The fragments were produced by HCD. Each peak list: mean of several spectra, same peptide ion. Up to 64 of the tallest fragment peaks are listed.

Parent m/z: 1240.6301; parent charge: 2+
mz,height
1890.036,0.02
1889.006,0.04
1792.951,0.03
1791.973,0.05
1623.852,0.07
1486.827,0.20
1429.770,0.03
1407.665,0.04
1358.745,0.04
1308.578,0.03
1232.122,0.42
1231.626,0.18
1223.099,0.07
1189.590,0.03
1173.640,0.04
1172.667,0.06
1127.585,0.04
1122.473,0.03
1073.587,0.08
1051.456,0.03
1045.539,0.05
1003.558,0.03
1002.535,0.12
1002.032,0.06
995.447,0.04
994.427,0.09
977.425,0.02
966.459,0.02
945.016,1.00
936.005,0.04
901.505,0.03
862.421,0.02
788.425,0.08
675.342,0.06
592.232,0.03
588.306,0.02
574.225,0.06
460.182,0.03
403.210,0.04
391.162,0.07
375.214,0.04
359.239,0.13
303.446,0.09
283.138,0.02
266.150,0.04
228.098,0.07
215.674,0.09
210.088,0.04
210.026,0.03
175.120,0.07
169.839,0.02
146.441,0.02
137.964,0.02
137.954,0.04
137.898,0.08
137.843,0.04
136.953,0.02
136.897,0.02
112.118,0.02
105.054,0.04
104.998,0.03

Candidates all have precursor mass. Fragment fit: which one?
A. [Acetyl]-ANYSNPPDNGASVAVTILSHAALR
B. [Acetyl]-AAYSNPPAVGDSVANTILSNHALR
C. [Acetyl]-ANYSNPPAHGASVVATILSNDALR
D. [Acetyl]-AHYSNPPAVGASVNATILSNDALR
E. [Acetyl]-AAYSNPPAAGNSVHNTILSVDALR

C, that is, [Acetyl]-ANYSNPPAHGASVVATILSNDALR.

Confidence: near certain
Ions assigned: y1 (175.120) | b2-H2O (210.088) | b2 (228.098) | PPA internal (266.150) | y3 (359.239) | b3 (391.162) | PPAH internal (403.210) | b4-H2O (460.182) | b5-H2O (574.225) | y5 (588.306) | b5 (592.232) | y6 (675.342) | y7 (788.425) | y8 (901.505) | y19-H2O++ (936.005) | y19++ (945.016) | b9-NH3 (977.425) | b9 (994.427) | b20-NH3++ (995.447) | y20++ (1002.032) | y9 (1002.535) | y21++ (1045.539) | b10 (1051.456) | y10 (1073.587) | b11 (1122.473) | y11 (1172.667) | prec-H2O++ (1231.626) | prec-NH3++ (1232.122) | b13 (1308.578) | y13 (1358.745) | b14 (1407.665) | y14 (1429.770) | y15 (1486.827) | y16 (1623.852) | y18 (1791.973) | y18 M+1 (1792.951) | y19 (1889.006) | y19 M+1 (1890.036)